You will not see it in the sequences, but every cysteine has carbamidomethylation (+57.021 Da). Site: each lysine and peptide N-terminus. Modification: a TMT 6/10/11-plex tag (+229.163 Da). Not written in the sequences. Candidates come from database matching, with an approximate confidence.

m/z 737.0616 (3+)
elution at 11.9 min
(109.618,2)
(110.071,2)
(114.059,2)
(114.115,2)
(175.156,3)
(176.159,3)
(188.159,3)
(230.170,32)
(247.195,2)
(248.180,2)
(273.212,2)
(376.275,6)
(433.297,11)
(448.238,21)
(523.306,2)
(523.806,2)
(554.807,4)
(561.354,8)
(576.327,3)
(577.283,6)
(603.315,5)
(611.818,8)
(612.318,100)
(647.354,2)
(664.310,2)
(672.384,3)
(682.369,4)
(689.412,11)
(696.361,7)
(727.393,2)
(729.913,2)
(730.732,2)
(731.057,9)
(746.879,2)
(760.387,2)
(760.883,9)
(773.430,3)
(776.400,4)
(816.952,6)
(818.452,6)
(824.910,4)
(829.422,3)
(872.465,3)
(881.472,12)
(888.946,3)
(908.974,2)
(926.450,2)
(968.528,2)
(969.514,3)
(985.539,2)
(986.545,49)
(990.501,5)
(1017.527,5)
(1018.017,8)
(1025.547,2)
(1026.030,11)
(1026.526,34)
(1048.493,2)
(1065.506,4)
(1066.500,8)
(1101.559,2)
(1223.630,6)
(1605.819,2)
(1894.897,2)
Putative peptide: W(diox)ESSKDPAEQQGK 90%
Modified residues: dioxidation on W1; Precursor error: -0.1 ppm; Intensity explained: 70%; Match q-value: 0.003; Protein: Eukaryotic translation initiation factor 4 gamma 1 (EIF4G1, A0A8V0Z8Y0); Residues: 1611-1623; Organism: Gallus gallus; Residues whose order the peaks leave open: P7-A8
Assignments: whole tag (230.17), y1 (376.28), y2 (433.30), b1 (448.24), b5 2+ (554.81), y3 (561.35), b2 (577.28), b6-H2O 2+ (603.32), b6 2+ (612.32), int(SSKD) (647.35), b3 (664.31), y4-NH3 (672.38), y4 (689.41), b8 2+ (696.36), y9 2+ (729.91), parent-H2O 3+ (731.06), b9 2+ (760.88), y10 2+ (773.43), y11 2+ (816.95), y5 (818.45), b10 2+ (824.91), y6-NH3 (872.47), y12 2+ (881.47), b11 2+ (888.95), y7-H2O (968.53), y7-NH3 (969.51), y7 (986.55), y8 (1101.56), b6 (1223.63)

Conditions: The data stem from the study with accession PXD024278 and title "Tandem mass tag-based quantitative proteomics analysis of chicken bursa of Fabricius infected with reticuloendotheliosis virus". The biological source of the sample is Gallus gallus. Bursa ground in liquid nitrogen, TCA/acetone precipitation, SDS lysis, trypsin digestion, TMT labelling and pooling, high-pH reversed-phase fractionation into 6 fractions; nanoLC (EASY-nLC 1000) Q Exactive Plus DDA. Experimental condition: strain: specific-pathogen-free chicken; material: bursa of Fabricius; fraction: 5. Digested with trypsin. Instrument: Q Exactive Plus, HCD.